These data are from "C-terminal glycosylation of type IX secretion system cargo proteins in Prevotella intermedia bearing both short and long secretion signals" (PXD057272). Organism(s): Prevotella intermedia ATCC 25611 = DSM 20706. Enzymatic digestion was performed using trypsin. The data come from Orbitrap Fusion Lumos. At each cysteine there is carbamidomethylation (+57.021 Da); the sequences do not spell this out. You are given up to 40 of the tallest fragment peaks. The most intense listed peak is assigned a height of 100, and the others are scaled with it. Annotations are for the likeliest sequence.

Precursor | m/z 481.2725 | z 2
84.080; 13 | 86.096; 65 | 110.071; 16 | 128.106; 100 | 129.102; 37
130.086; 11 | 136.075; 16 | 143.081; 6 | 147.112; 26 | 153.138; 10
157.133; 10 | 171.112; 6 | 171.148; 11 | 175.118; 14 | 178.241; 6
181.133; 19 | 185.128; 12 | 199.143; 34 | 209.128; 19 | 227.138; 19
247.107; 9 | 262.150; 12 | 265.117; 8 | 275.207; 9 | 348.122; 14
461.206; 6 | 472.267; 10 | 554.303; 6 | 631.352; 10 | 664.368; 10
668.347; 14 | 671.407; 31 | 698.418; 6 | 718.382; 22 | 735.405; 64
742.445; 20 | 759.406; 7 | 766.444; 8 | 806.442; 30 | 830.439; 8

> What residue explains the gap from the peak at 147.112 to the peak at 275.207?
The observed gap, 128.095, agrees with the residue mass of lysine (K), 128.095.

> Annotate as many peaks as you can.
y1 = 147.112 | y2 = 275.207 | y5 = 664.368 | y6 = 735.405 | y7 = 806.442 | b2 = 227.138 | y1-H2O = 129.102 | y1-NH3 = 130.086 | y6-CH4SO = 671.407 | y6-NH3 = 718.382 | y7-CH4SO = 742.445 | b2-H2O = 209.128 | a1 = 128.106 | a2 = 199.143 | prec-H2O^2+ = 472.267 | int(AA) = 143.081 | int(AEM[Oxidation]) = 348.122 | int(AEM[Oxidation]I) = 461.206 | imm. K-NH3 = 84.080 | imm. L/I = 86.096

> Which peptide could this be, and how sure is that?
[Acetyl]-IAAEM[Oxidation]IKK, probability 85%; alternatively something unlisted, probability 15%

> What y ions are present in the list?
y1, y2, y5, y6 and y7.

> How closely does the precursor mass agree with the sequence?
Calc. m/z 481.2730, error -1.0 ppm.

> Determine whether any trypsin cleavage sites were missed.
The number of missed sites is 1: after K7.

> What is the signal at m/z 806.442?
Assignment for m/z 806.442: y7, i.e. the last 7 residues (AAEMIKK), charge 1+.